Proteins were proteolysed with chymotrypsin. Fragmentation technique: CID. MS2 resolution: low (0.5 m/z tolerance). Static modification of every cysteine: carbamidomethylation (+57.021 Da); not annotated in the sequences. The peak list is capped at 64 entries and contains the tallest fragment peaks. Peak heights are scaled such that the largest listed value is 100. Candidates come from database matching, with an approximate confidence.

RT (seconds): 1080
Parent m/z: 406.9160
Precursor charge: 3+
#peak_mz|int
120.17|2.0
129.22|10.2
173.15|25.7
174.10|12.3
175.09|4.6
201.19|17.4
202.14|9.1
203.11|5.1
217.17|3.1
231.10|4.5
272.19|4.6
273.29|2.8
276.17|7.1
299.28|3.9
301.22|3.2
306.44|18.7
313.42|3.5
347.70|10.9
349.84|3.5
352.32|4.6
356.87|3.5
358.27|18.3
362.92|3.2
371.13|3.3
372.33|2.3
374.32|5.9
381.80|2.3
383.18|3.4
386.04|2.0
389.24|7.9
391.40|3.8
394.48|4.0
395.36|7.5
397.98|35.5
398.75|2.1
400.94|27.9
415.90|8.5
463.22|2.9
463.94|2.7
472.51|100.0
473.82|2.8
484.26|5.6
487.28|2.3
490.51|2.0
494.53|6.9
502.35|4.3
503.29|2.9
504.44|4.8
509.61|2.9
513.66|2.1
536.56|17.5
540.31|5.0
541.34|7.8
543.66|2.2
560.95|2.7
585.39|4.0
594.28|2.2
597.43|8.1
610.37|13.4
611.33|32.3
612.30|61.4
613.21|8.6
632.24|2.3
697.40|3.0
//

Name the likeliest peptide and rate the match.
#1 FKIDNVKKAR (99%)

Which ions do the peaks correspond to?
201.19 y5(3+); 276.17 b2; 358.27 y6(2+) or y9(3+); 374.32 y3; 389.24 b3; 400.94 prec-18(3+); 415.90 y7(2+); 472.51 y8(2+); 502.35 y4; 536.56 y9(2+)

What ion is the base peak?
The signal at m/z 472.51 is annotated y8(2+): the last 8 residues (IDNVKKAR), charge 2+.

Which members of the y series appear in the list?
y3, y4, y5, y7, y8 and y9.